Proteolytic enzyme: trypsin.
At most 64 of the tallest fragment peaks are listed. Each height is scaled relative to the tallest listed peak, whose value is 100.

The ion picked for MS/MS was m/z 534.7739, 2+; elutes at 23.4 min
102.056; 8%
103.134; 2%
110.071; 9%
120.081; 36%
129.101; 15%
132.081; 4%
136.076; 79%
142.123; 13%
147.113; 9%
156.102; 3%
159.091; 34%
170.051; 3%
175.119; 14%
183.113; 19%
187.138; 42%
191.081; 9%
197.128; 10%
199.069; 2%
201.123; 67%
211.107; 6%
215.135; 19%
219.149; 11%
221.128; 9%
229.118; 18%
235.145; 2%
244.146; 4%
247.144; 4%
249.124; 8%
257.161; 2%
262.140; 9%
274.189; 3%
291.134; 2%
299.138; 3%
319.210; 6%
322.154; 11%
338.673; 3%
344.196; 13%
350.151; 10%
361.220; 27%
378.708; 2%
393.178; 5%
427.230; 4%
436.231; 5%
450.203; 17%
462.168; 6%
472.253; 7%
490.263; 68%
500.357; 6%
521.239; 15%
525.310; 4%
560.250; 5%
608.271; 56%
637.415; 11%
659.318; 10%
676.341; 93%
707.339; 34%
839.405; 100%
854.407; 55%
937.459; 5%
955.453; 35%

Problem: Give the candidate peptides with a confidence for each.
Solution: ITFVSAGMDK (0.99)

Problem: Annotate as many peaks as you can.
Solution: Imm-F = 120.081, y1-H2O = 129.101, y1 = 147.113, b2-H2O = 197.128, b2 = 215.135, y2 = 262.140, b3-H2O = 344.196, y3 = 393.178, y4 = 450.203, y5 = 521.239, y6 = 608.271, y7 = 707.339, y8 = 854.407, y9 = 955.453

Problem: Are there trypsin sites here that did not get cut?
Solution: Zero.

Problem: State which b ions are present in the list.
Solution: b2.

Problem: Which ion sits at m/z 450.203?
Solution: Assignment for m/z 450.203: y4, i.e. the last 4 residues (GMDK), charge 1+.